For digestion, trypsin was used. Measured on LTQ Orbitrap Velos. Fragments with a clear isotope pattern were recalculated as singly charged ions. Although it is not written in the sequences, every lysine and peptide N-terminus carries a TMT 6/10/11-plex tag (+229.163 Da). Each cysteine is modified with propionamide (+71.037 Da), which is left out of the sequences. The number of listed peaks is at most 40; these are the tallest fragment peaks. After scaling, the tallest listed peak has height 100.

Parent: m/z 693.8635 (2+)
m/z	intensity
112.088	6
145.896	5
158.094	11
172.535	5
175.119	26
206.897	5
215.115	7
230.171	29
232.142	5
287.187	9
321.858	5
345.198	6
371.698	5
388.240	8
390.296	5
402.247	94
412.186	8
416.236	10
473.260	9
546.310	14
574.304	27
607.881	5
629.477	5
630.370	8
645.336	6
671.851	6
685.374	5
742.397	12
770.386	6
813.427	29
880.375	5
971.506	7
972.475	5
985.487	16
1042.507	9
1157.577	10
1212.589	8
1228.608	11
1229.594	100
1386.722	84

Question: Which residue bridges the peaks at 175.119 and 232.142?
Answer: Between the peaks lies a gap of 57.023, matching glycine (G), for which the residue mass is 57.021.

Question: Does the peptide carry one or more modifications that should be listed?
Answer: No modifications to list.

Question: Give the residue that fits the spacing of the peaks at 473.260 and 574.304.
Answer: Gap of 101.044 observed, consistent with residue mass 101.048 for threonine (T).

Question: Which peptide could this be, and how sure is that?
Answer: GEGTPAAGDGLGR - 0.99

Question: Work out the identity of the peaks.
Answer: 112.088 immonium R-NH3; 158.094 y1-NH3; 175.119 y1; 215.115 y2-NH3; 230.171 cleaved tag; 232.142 y2; 287.187 b1; 388.240 a2; 402.247 y4; 412.186 internal PAAGD; 416.236 b2; 473.260 b3; 546.310 a4; 574.304 b4; 645.336 y7; 742.397 b6; 813.427 b7; 971.506 y11; 985.487 b9; 1042.507 b10; 1212.589 b12; 1386.722 p

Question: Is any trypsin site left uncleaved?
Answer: There are none.